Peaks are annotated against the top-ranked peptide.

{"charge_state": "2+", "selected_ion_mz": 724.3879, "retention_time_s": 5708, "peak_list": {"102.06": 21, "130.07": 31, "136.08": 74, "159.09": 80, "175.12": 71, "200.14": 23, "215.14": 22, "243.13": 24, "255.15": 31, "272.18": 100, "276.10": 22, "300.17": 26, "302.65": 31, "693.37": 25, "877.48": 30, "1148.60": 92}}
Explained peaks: 175.12 (y1), 693.37 (y7), 877.48 (y9), 1148.60 (y12), 300.17 (b2), 272.18 (a2), 102.06 (immonium E), 136.08 (immonium Y), 159.09 (immonium W)
Interpretation: WLAEAALAYGVAGR, probability 90%
Modifications: none; Precursor error: -0.5 ppm; Explained intensity: 74%; Bonds covered: 4 of 13; Observed mass: 1446.761 Da; Stretches of unproven order: W1-L2, A3-A5, A6-L7, A8-G13

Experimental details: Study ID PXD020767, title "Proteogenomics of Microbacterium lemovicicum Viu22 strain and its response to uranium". Organism(s): Microbacterium sp. LEw-1055. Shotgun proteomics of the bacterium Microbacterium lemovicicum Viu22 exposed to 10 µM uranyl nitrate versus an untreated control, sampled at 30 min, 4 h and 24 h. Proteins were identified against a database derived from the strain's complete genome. Conditions of this sample: strain: Viu22. Digestion protease: trypsin. The mass spectrometer used for acquisition was Q Exactive HF.